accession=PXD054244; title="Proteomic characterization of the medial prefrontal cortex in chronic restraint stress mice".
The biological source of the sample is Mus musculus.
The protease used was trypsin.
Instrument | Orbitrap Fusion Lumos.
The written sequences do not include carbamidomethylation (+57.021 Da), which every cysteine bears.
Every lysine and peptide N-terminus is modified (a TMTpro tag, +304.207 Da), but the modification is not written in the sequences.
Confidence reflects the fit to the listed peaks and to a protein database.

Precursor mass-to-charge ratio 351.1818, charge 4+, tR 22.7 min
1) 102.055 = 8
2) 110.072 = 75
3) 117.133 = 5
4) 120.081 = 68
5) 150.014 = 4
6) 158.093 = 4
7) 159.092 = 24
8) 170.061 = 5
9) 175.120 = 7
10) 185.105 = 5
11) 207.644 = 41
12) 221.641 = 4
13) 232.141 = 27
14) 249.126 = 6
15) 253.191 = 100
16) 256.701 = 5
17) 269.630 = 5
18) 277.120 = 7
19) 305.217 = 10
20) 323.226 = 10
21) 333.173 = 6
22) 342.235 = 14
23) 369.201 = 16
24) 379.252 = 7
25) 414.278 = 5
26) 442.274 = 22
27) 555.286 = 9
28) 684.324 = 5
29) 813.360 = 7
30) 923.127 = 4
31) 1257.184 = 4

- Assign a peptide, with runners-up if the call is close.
  HFEEWHGR
Confidence in the match: very strong, 99%

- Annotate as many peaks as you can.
    102.055 immonium E
  110.072 immonium H
  120.081 immonium F
  158.093 y1-NH3
  159.092 immonium W
  175.120 y1
  185.105 y3(2+)
  221.641 b1(2+)
  232.141 y2
  249.126 int FE-CO
  269.630 y4-NH3(2+)
  277.120 int FE
  305.217 whole tag
  369.201 y3
  414.278 a1
  442.274 b1
  555.286 y4
  684.324 y5
  813.360 y6

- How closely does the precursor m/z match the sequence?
  Theoretical m/z = 351.1800, thus error = +5.0 ppm.

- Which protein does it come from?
  Paired amphipathic helix protein Sin3b (Sin3b, Q62141), residues 1034 to 1041.

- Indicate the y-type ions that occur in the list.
  y1, y2, y3, y4, y5 and y6.